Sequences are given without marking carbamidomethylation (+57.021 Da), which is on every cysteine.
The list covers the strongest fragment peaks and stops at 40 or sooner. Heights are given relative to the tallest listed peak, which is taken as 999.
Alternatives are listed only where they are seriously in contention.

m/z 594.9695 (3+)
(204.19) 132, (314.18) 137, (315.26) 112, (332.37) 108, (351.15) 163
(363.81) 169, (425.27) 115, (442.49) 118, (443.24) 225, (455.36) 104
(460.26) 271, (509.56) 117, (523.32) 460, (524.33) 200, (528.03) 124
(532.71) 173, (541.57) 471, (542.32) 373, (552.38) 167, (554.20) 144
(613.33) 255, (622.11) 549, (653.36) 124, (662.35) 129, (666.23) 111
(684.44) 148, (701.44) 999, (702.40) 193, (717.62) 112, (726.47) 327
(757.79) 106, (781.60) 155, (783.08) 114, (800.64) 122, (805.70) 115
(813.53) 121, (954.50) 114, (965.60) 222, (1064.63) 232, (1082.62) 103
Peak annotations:
- y2 +GK, 204.19
- y3 +Q, 332.37
- y4 +Q, 460.26
- y6 +LQ, 701.44
- y7 +V, 800.64
- y11(2+), 622.11
- y15(3+), 552.38
- b10, 1082.62
- b12(2+) +LQ, 662.35
- b13(2+) +Q, 726.47
- y3-H2O, 314.18
- y4-NH3, 443.24
- y6-NH3, 684.44
- b10-H2O, 1064.63
- b12-H2O(2+), 653.36
- b13-H2O(2+), 717.62
- b14-H2O(2+), 781.60
- b10(2+) or b5, 541.57
- y6 isotope, 702.40
Assignment: EKGPEPTDEVLQQQGK
Conf.: fairly confident
Monoisotopic mass: 1781.8796 Da
Share of listed intensity explained: 57%
Cleavages seen: 7 of 15
Source protein: Microtubule associated protein 1A (MAP1A, A0A3Q1M9Z4)
Organism: Bos taurus
Precursor neutral mass: 1781.887 Da

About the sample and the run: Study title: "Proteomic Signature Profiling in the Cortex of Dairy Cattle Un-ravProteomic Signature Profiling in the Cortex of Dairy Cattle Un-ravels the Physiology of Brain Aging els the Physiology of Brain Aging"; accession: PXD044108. The biological material was derived from Bos taurus. Conditions of this sample: material: brain cortex; health: healthy; treatment: adult (7-12 years). Protease used: trypsin. Acquired on LTQ Orbitrap with CID. Fragments were measured at unit resolution, so match them within 0.5 m/z.